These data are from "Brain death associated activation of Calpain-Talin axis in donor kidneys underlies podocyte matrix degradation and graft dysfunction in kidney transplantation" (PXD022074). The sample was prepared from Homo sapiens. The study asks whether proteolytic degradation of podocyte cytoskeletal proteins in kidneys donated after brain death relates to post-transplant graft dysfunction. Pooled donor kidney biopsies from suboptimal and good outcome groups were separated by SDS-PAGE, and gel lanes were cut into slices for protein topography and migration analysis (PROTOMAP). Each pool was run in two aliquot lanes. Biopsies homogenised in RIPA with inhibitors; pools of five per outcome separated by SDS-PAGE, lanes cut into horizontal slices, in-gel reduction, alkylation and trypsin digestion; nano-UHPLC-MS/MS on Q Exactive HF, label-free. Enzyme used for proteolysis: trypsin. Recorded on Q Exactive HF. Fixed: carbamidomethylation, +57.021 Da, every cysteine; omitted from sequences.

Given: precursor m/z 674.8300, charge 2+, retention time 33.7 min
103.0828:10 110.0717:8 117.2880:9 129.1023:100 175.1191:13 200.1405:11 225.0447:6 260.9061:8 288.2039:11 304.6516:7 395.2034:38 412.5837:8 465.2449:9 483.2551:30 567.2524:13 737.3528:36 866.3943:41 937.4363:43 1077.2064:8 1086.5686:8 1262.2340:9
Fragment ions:
937.4363 y_9
866.3943 y_8
395.2034 y_3
737.3528 y_7
483.2551 b_5
175.1191 y_1
567.2524 y_5
200.1405 internal-AK
465.2449 b_5-H2O
Match: (pyro)-QTAKAEGLGDGYR 99%
PTMs: cyclisation to pyroglutamate on the N-terminus | Molecular formula: C57H89N17O21 | Calculated mass: 1347.6419 Da | Precursor error: +2.6 ppm | Explained intensity: 55% | Protein match: Adenosine 5'-monophosphoramidase HINT2 (HINT2, Q9BX68) | Position in protein: 120-132 | Observed mass: 1347.645 Da | Stretches of unproven order: Q1-K4, G7-L8, G9-D10, G11-Y12